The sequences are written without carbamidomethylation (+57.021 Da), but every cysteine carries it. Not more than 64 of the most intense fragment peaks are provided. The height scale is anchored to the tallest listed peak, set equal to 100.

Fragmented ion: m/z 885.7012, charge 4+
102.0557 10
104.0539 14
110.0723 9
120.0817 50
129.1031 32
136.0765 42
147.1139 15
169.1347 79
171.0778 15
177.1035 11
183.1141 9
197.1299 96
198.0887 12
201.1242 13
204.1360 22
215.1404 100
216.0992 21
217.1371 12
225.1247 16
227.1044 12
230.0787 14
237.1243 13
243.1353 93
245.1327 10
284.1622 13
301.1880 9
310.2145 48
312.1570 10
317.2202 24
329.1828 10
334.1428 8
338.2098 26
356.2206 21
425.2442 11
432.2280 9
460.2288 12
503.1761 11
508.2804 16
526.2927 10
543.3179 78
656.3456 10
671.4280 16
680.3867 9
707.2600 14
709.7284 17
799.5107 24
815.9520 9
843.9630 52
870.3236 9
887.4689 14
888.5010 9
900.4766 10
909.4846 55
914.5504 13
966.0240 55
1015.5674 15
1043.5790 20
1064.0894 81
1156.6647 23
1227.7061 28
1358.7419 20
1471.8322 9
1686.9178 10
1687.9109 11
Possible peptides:
  ELLSTYGFDGDNTPVIMGSALMALEDKKPEIGK: 0.99
Modifications: none; Elemental formula: C156H251N37O52S2; Explained intensity: 85%; Bonds covered: 17 of 32; Organism: Candida albicans
Annotation:
102.06 a1
104.05 imm M
120.08 imm F
129.10 y1-H2O
136.08 imm Y
147.11 y1
169.13 int(PV-CO)
183.11 int(LS-H2O)
197.13 int(PV)
198.09 int(NT-H2O)
201.12 int(LS)
204.14 y2
215.14 a2
216.10 int(NT)
217.14 int(IM-CO)
225.12 b2-H2O
227.10 int(PE)
230.08 int(DN)
243.14 b2
245.13 int(IM)
310.21 int(PVI)
317.22 y3
329.18 int(GSAL)
338.21 b3-H2O
356.22 b3
425.24 b4-H2O
526.29 b5-H2O
543.32 y5
709.73 y20(3+)
799.51 y7
843.96 y16(2+)
900.48 y17-H2O(2+)
909.48 y17(2+)
966.02 y18(2+)
1015.57 y19(2+)
1043.58 y9
1064.09 y20(2+)
1156.66 y10
1227.71 y11
1358.74 y12
1471.83 y13
1686.92 y16
1687.91 y16 M+1

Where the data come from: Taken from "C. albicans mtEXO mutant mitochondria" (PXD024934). Sample source (organism): Candida albicans. Digestion protease: trypsin. Run on LTQ Orbitrap Elite, fragmented with HCD.